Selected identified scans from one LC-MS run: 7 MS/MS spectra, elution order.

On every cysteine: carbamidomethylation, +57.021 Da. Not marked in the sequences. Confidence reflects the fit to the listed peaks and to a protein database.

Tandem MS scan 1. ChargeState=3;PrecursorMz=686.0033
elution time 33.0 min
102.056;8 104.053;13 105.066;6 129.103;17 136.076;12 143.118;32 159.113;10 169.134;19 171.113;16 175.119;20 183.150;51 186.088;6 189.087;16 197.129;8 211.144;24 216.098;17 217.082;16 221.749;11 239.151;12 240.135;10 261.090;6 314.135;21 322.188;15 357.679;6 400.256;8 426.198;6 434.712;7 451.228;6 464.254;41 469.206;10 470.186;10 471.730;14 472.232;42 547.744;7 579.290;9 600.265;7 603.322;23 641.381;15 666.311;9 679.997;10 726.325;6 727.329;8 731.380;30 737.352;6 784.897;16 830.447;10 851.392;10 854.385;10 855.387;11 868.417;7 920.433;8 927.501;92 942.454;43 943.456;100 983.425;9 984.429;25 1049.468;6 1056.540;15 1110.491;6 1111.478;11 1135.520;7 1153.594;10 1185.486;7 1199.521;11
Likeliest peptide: QKDDPVANMEPVQGENKR as its M+1 isotope (prob. 0.90)
Explained intensity: 37%
Backbone bonds with an ion: 8 of 17
Source protein: Dynein axonemal assembly factor 10 (DNAAF10, Q96MX6)
Protein positions: 148-165
Order not fixed by the main ion series: Q1-D4, P5-N8, G14-K17
Fragment annotation: imm(E) (102.056) | imm(M) (104.053) | y1 (175.119) | b2-H2O (239.151) | b2-NH3 (240.135) | y6-NH3++ (357.679) | b8-NH3++ (426.198) | b8++ (434.712) | y8++ (464.254) | b4-H2O (469.206) | b4-NH3 (470.186) | y5 (603.322) | b6-NH3 (666.311) | prec-NH3+++ (679.997) | y6 (731.380) | b7-NH3 (737.352) | y14++ (784.897) | y7 (830.447) | b8-NH3 (851.392) | b8 (868.417) | y8 (927.501) | y9 (1056.540) | b10-H2O (1110.491) | b10-NH3 (1111.478)

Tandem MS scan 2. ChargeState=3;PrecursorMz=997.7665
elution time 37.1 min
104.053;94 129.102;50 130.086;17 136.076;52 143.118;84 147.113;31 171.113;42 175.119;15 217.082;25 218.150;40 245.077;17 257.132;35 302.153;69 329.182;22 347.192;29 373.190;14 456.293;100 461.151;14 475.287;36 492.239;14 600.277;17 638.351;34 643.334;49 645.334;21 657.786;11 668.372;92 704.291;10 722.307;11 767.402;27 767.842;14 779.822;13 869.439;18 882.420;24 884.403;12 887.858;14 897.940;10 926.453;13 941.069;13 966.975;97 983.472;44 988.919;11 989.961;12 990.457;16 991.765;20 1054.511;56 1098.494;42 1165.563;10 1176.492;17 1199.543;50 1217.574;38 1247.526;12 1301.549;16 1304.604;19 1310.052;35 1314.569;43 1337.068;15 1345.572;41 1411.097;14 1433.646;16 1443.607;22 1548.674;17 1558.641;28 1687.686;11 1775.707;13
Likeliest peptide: GLMAGGRPEGQYSEDEDTDTDEYKEAK (prob. 0.99)
Explained intensity: 72%
Backbone bonds with an ion: 20 of 26
Source protein: Chaperone Ric-8A (RIC8A, Q9NPQ8)
Protein positions: 424-450
Order not fixed by the main ion series: G1-L2, G5-R7, P8-G10, D21-E22
Fragment annotation: imm(M) (104.053) | y1-H2O (129.102) | y1-NH3 (130.086) | imm(Y) (136.076) | a2 (143.118) | y1 (147.113) | b2 (171.113) | int(SE) (217.082) | y2 (218.150) | int(ED) (245.077) | b3 (302.153) | y3-H2O (329.182) | y3 (347.192) | b4 (373.190) | int(SEDE) (461.151) | y4 (475.287) | y8++ (492.239) | y10++ (600.277) | y5 (638.351) | b7 (643.334) | y11++ (657.786) | y12++ (722.307) | y13++ (779.822) | y7 (882.420) | y15++ (887.858) | b10 (926.453) | y25+++ (941.069) | y8 (983.472) | prec-H2O+++ (991.765) | b11 (1054.511) | y9 (1098.494) | y10 (1199.543) | b12 (1217.574) | y23-NH3++ (1301.549) | b13 (1304.604) | y23++ (1310.052) | y11 (1314.569) | y24-NH3++ (1337.068) | y24++ (1345.572) | y25++ (1411.097) | b14 (1433.646) | y12 (1443.607) | b15 (1548.674) | y13 (1558.641) | y14 (1687.686) | b17-NH3 (1775.707)

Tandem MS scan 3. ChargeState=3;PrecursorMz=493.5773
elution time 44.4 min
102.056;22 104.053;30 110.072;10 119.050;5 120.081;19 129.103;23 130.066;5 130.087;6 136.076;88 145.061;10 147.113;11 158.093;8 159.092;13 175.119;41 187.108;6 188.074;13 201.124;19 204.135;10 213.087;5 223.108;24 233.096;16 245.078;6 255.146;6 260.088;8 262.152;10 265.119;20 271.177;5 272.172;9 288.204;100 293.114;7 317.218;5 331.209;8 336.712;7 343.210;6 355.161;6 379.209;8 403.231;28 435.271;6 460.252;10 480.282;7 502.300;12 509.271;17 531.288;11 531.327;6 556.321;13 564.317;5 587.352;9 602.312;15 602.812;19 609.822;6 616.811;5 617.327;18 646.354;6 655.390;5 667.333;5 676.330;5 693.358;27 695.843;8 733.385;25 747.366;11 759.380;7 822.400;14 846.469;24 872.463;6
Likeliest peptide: MEN(+0.98)GSILSDKDLR (prob. 0.99)
Explained intensity: 36%
Backbone bonds with an ion: 9 of 12
Order not fixed by the main ion series: M1-E2, N3-S5
Fragment annotation: imm(E) (102.056) | imm(M) (104.053) | y1-NH3 (158.093) | y1 (175.119) | a2 (233.096) | int(N(+0.98)GS) (260.088) | y2-NH3 (271.177) | y2 (288.204) | y3 (403.231) | y8++ (480.282) | y4 (531.327) | y11++ (609.822) | y5 (646.354) | y6 (733.385) | y7 (846.469)

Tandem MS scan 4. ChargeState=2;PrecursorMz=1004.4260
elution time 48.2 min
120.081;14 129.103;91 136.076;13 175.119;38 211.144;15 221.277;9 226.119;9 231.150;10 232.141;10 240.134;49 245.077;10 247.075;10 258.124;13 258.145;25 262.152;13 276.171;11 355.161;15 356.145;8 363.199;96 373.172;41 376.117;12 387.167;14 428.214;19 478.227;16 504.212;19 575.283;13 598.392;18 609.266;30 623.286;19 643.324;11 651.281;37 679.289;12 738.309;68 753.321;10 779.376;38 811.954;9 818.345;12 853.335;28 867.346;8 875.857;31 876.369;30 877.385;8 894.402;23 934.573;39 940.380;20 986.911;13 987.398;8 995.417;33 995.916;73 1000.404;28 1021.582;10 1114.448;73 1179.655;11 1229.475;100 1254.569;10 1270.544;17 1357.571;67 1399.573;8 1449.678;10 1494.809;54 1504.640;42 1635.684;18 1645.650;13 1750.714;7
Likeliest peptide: KEDMFKDNFDEMDTSR (prob. 0.99)
Explained intensity: 72%
Backbone bonds with an ion: 15 of 15
Source protein: Tubulin gamma-1 chain (TUBG1, P23258)
Protein positions: 410-425
Order not fixed by the main ion series: none
Fragment annotation: imm(F) (120.081) | y1 (175.119) | b2-H2O (240.134) | int(ED) (245.077) | int(DM) (247.075) | b2 (258.145) | y2 (262.152) | int(FK) (276.171) | b3-H2O (355.161) | b3-NH3 (356.145) | y3 (363.199) | b3 (373.172) | int(EDM) (376.117) | y4 (478.227) | b4 (504.212) | y5 (609.266) | a5 (623.286) | b5 (651.281) | y11++ (679.289) | y6 (738.309) | b6 (779.376) | y13++ (818.345) | y7 (853.335) | y14-NH3++ (867.346) | y14++ (875.857) | b7 (894.402) | y15++ (940.380) | prec-H2O++ (995.417) | prec-NH3++ (995.916) | y8 (1000.404) | y9 (1114.448) | y10 (1229.475) | b10 (1270.544) | y11 (1357.571) | b11 (1399.573) | y12 (1504.640) | y13 (1635.684) | b13 (1645.650) | y14 (1750.714)

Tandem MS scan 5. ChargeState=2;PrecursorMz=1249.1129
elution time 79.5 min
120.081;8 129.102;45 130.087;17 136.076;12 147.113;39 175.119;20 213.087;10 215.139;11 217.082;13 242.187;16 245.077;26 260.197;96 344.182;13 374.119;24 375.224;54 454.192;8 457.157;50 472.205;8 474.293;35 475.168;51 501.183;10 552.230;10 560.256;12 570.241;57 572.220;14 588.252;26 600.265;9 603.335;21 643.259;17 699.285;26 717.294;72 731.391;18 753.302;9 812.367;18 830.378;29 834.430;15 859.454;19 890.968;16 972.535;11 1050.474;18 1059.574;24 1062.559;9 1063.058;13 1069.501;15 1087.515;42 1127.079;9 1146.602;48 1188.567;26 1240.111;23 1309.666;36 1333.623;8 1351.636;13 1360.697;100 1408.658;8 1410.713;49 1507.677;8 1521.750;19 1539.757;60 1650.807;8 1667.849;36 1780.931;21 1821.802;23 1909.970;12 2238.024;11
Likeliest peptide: DEETLELKETYSSLQQEVDIK (prob. 0.99)
Explained intensity: 83%
Backbone bonds with an ion: 19 of 20
Source protein: Kinesin-like protein KIF3B (KIF3B, O15066)
Protein positions: 517-537
Order not fixed by the main ion series: D1-E2
Fragment annotation: y1-H2O (129.102) | y1-NH3 (130.087) | imm(Y) (136.076) | y1 (147.113) | int(TL) (215.139) | a2 (217.082) | y2-H2O (242.187) | b2 (245.077) | y2 (260.197) | int(ETL) (344.182) | b3 (374.119) | y3 (375.224) | b4-H2O (457.157) | int(QEVD) (472.205) | y4 (474.293) | b4 (475.168) | a5 (560.256) | b5-H2O (570.241) | b5 (588.252) | y5 (603.335) | b6-H2O (699.285) | b6 (717.294) | y6 (731.391) | b7-H2O (812.367) | b7 (830.378) | y14++ (834.430) | y7 (859.454) | y15++ (890.968) | y8 (972.535) | y9 (1059.574) | y18++ (1062.559) | y18++ iso1 (1063.058) | b9-H2O (1069.501) | b9 (1087.515) | y19++ (1127.079) | y10 (1146.602) | b10 (1188.567) | prec-H2O++ (1240.111) | y11 (1309.666) | b11-H2O (1333.623) | b11 (1351.636) | y12 (1410.713) | b13-H2O (1507.677) | y13-H2O (1521.750) | y13 (1539.757) | y14 (1667.849) | y15 (1780.931) | y16 (1909.970) | b19 (2238.024)

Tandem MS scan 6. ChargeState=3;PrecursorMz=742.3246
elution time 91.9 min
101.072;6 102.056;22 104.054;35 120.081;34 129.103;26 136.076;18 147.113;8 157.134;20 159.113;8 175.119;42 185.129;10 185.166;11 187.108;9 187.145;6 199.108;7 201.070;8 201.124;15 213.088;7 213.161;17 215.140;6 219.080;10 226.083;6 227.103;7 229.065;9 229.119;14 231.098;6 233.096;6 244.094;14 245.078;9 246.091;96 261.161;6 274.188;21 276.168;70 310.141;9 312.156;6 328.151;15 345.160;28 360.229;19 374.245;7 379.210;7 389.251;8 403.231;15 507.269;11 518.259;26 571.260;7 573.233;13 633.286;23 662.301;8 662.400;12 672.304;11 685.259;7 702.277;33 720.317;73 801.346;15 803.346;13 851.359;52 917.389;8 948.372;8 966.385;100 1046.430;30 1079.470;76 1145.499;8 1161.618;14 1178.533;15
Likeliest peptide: MNVPETMNEVLDMSDDEVR as its M+1 isotope (prob. 0.90)
Explained intensity: 73%
Backbone bonds with an ion: 16 of 18
Source protein: Ankyrin-3 (ANK3, Q12955)
Protein positions: 834-852
Order not fixed by the main ion series: M1-N2, P4-E5
Fragment annotation: imm(E) (102.056) | imm(M) (104.054) | y1 (175.119) | int(VL-CO) (185.166) | int(PE-CO) (199.108) | int(MS-H2O) (201.070) | int(EV-CO) (201.124) | int(ET-H2O) (213.088) | int(VL) (213.161) | int(MS) (219.080) | int(NE-H2O) (226.083) | int(PE) (227.103) | b2-NH3 (229.065) | int(EV) (229.119) | int(ET) (231.098) | int(TM) (233.096) | int(NE) (244.094) | int(DE) (245.078) | b2 (246.091) | y2 (274.188) | int(PET-H2O) (310.141) | int(PET) (328.151) | b3 (345.160) | y3 (403.231) | y4 (518.259) | b5 (571.260) | int(PETMN) (573.233) | y5 (633.286) | b6 (672.304) | int(PETMNE) (702.277) | y6 (720.317) | b7 (803.346) | y7 (851.359) | b8 (917.389) | y8-H2O (948.372) | y8 (966.385) | b9 (1046.430) | y9 (1079.470) | b10 (1145.499) | y10 (1178.533)

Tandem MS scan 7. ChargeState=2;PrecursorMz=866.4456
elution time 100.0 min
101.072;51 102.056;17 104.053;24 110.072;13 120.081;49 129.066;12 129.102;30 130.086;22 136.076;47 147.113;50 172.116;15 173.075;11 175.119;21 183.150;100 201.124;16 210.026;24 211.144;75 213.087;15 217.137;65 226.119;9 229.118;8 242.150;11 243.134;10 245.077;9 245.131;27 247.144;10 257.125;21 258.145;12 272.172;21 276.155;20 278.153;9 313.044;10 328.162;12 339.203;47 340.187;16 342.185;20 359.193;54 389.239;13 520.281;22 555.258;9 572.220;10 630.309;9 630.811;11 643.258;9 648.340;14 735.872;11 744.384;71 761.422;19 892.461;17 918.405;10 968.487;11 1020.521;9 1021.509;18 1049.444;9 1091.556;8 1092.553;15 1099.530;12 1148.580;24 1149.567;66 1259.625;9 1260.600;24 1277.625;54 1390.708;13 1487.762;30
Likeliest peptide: MLPLQGAQ(+0.98)MLQMLEK (prob. 0.90); or MLPLQ(+0.98)GAQMLQMLEK (prob. 0.05)
Explained intensity: 68%
Backbone bonds with an ion: 13 of 14
Source protein: Glycine N-acyltransferase (GLYAT, Q6IB77)
Protein positions: 2-16
Order not fixed by the main ion series: M1-L2
Fragment annotation for the leading candidate: imm(Q) (101.072) | imm(E) (102.056) | imm(M) (104.053) | int(GA) (129.066) | y1-H2O (129.102) | y1-NH3 (130.086) | y1 (147.113) | int(LP-CO) (183.150) | int(LP) (211.144) | a2 (217.137) | int(LQ) (242.150) | int(LE) (243.134) | b2 (245.131) | int(QGA) (257.125) | y2-H2O (258.145) | y2 (276.155) | int(PLQ) (339.203) | b3 (342.185) | y3 (389.239) | y4 (520.281) | y11-H2O++ (630.309) | y11-H2O++ iso1 (630.811) | y5 (648.340) | y13-NH3++ (735.872) | y13++ (744.384) | y6 (761.422) | y7 (892.461) | y8 (1021.509) | y9 (1092.553) | y10 (1149.567) | y11-H2O (1259.625) | y11-NH3 (1260.600) | y11 (1277.625) | y12 (1390.708) | y13 (1487.762)

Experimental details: The sample was sourced from Homo sapiens. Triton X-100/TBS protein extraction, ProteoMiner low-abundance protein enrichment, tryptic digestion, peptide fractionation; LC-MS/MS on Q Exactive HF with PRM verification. Sample details: material: kidney tissue; method: LC-MS/MS, Q Exactive HF. The proteins underwent trypsin digestion. The method of fragmentation was HCD.